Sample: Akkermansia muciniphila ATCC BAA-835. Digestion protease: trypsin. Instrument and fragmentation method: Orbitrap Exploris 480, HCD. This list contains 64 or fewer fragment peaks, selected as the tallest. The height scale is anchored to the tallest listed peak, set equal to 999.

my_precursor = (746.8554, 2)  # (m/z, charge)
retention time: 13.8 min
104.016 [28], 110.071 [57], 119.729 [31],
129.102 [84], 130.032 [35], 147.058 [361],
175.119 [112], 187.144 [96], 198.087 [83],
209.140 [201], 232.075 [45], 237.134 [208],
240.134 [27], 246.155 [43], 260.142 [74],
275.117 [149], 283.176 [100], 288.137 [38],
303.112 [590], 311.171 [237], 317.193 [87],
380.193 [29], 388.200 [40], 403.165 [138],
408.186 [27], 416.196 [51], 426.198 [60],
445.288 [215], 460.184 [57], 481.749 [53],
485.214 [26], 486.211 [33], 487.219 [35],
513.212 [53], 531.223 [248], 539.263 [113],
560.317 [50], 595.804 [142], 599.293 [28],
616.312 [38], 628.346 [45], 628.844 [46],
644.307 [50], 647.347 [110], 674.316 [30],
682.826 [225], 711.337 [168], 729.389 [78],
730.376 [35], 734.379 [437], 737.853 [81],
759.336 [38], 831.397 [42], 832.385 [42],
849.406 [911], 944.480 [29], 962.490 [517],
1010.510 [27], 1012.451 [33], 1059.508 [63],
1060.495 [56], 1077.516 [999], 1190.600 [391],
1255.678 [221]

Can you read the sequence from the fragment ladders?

The precursor at m/z 746.8554, charge 2+, has a neutral mass of 1491.696 Da.

Start at 19.018 (water plus a proton) and follow the y series from the C-terminus:
y1 175.119: +156.101 = R
y2 246.155: +71.036 = A
y3 317.193: +71.038 = A
y4 445.288: +128.095 = K
y5 560.317: +115.029 = D
y6 647.347: +87.030 = S
y7 734.379: +87.032 = S
y8 849.406: +115.027 = D
y9 962.490: +113.084 = L/I
y10 1077.516: +115.026 = D
y11 1190.600: +113.084 = L/I
The gap from the last y ion to the whole peptide (MH+) is 302.10, which corresponds to an unresolved gap

Reading from the N-terminal end, the b series starts at a proton (1.007):
b 303.112: +302.105 = an unresolved gap
b 416.196: +113.084 = L/I
b 531.223: +115.027 = D
b 644.307: +113.084 = L/I
b 759.336: +115.029 = D

Reading, N- to C-terminus: [302.105]LDLDSSDKAAR (unresolved stretches are given as masses). Any L could be I.

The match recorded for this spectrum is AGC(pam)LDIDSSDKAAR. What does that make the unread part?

302.105 = AGC(pam) (calculated 302.105)
Calculated mass 1491.699 Da; observed 1491.696 Da.

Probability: 0.90
Assignments: y1 = 175.119, int. GC(pam) = 232.075, y2 = 246.155, int. C(pam)L-CO = 260.142, a3 = 275.117, int. C(pam)L = 288.137, b3 = 303.112, y3 = 317.193, a4 = 388.200, int. C(pam)LD = 403.165, b4 = 416.196, y4 = 445.288, int. GC(pam)LD = 460.184, y9 2+ = 481.749, b5-H2O = 513.212, b5 = 531.223, y10 2+ = 539.263, y5 = 560.317, y11 2+ = 595.804, a6 = 616.312, b6 = 644.307, y6 = 647.347, y12-NH3 2+ = 674.316, y12 2+ = 682.826, y13 2+ = 711.337, y7 = 734.379, p-H2O 2+ = 737.853, b7 = 759.336, y8-H2O = 831.397, y8-NH3 = 832.385, y8 = 849.406, y9-H2O = 944.480, y9 = 962.490, y10-H2O = 1059.508, y10-NH3 = 1060.495, y10 = 1077.516, y11 = 1190.600